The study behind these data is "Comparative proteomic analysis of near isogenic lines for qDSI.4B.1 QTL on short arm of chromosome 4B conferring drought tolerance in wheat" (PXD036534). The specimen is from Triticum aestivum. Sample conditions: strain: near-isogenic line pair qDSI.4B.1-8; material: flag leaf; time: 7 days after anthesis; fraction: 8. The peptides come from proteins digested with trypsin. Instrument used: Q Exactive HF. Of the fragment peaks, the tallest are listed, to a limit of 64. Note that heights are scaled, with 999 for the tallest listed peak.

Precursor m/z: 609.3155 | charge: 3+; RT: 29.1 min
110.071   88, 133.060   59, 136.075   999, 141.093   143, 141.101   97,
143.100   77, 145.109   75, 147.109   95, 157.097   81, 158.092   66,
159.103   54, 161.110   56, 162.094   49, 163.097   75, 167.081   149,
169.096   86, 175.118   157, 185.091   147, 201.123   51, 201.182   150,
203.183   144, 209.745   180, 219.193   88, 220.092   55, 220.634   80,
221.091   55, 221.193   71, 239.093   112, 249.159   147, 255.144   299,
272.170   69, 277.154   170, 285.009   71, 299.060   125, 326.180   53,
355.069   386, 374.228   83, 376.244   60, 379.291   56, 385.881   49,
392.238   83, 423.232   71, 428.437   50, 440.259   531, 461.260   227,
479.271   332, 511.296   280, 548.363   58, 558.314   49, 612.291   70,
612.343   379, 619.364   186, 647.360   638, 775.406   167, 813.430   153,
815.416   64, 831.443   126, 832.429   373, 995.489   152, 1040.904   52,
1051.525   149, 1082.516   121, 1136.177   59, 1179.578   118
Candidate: (itraq8)-SSPAPSYGYTAPAPR
Est. probability: 99%
Lower-ranked matches: -
Calculated mass: 1824.9313 Da
Mass error: -3.6 ppm
Intensity explained: 68%
Backbone bonds with an ion: 12 of 14
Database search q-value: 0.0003
Protein: Putative 20S proteasome subunit beta-4 (1E5.4, A0A9R1GS95)
Protein positions: 130-144
Interpreted peaks:
110.071   88 <?>, 133.060   59 <?>, 136.075   999 <Y immonium>, 141.093   143 <?>, 141.101   97 <internal PA-CO>,
143.100   77 <?>, 145.109   75 <?>, 147.109   95 <?>, 157.097   81 <internal SP-CO>, 158.092   66 <y1-NH3>,
159.103   54 <?>, 161.110   56 <?>, 162.094   49 <?>, 163.097   75 <?>, 167.081   149 <internal SP-H2O>,
169.096   86 <internal PA>, 175.118   157 <y1>, 185.091   147 <internal SP>, 201.123   51 <?>, 201.182   150 <?>,
203.183   144 <?>, 209.745   180 <?>, 219.193   88 <?>, 220.092   55 <?>, 220.634   80 <y4^2+>,
221.091   55 <internal YG>, 221.193   71 <?>, 239.093   112 <?>, 249.159   147 <?>, 255.144   299 <y2-NH3>,
272.170   69 <y2>, 277.154   170 <?>, 285.009   71 <?>, 299.060   125 <?>, 326.180   53 <y3-NH3>,
355.069   386 <?>, 374.228   83 <?>, 376.244   60 <?>, 379.291   56 <?>, 385.881   49 <?>,
392.238   83 <b1>, 423.232   71 <y4-NH3>, 428.437   50 <?>, 440.259   531 <y4>, 461.260   227 <b2-H2O>,
479.271   332 <b2>, 511.296   280 <y5>, 548.363   58 <?>, 558.314   49 <b3-H2O>, 612.291   70 <?>,
612.343   379 <y6>, 619.364   186 <a4>, 647.360   638 <b4>, 775.406   167 <y7>, 813.430   153 <b6-H2O>,
815.416   64 <y8-NH3>, 831.443   126 <b6>, 832.429   373 <y8>, 995.489   152 <y9>, 1040.904   52 <?>,
1051.525   149 <b8>, 1082.516   121 <y10>, 1136.177   59 <?>, 1179.578   118 <y11>